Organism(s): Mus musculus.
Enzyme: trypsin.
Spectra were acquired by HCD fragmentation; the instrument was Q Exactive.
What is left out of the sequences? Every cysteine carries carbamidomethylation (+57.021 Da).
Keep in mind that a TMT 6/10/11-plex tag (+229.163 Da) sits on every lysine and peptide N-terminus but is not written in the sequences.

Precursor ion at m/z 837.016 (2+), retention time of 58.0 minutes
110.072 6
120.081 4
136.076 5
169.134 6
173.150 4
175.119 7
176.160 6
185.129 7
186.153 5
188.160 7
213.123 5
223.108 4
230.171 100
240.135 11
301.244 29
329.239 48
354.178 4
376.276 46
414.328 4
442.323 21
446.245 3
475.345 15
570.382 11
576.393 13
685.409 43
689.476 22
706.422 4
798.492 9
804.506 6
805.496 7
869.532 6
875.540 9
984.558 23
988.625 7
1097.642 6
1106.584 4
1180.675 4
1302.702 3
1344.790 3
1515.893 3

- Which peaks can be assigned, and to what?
  376.276 [y1 +K], 475.345 [y2 +V], 576.393 [y3 +T], 689.476 [y4 +L], 804.506 [y5 +D], 875.540 [y6 +A], 988.625 [y7 +I], 1344.790 [y10 +LQD], 329.239 [b1 +V], 442.323 [b2 +L], 570.382 [b3 +Q], 685.409 [b4 +D], 798.492 [b5 +I], 869.532 [b6 +A], 984.558 [b7 +D], 1097.642 [b8 +L], 1180.675 [b9-18], 301.244 [a1], 414.328 [a2], 185.129 [int IA], 230.171 [tag ion]

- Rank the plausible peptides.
  VLQDIADLTVK
Reliability: 99%
Not ruled out: none close